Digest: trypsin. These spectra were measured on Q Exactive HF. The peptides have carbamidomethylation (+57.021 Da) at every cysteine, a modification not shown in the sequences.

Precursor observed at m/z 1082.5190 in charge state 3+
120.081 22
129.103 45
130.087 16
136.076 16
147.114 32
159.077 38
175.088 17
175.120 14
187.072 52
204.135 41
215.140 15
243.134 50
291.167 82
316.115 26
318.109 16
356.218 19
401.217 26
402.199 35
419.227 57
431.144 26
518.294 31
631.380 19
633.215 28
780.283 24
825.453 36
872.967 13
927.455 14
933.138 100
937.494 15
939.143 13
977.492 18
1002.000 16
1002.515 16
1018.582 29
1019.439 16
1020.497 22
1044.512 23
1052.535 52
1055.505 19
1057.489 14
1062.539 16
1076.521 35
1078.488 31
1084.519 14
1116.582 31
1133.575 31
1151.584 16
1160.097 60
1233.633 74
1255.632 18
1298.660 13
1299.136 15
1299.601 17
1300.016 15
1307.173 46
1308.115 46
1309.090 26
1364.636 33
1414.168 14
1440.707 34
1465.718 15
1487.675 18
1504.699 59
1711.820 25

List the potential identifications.
DAEDW(+15.99)FFSKTEELNREVATNSELVQSGK
Confidence: 0.90
Not ruled out: none

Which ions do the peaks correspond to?
120.081 imm F, 129.103 y1-H2O, 130.087 y1-NH3, 147.114 y1, 159.077 a2, 187.072 b2, 204.135 y2, 215.140 int EL-CO, 243.134 int EL, 291.167 y3, 316.115 b3, 318.109 int DW(+15.99), 401.217 y4-H2O, 402.199 y4-NH3, 419.227 y4, 431.144 b4, 518.294 y5, 631.380 y6, 633.215 b5, 780.283 b6, 872.967 y16²⁺, 937.494 y17²⁺, 1020.497 y26³⁺, 1052.535 y19²⁺, 1062.539 y10, 1076.521 parent-H2O³⁺, 1116.582 y20²⁺, 1133.575 y11, 1151.584 y21-NH3²⁺, 1160.097 y21²⁺, 1233.633 y22²⁺, 1298.660 y23-NH3²⁺, 1307.173 y23²⁺, 1364.636 b23²⁺, 1414.168 b24²⁺, 1465.718 y25²⁺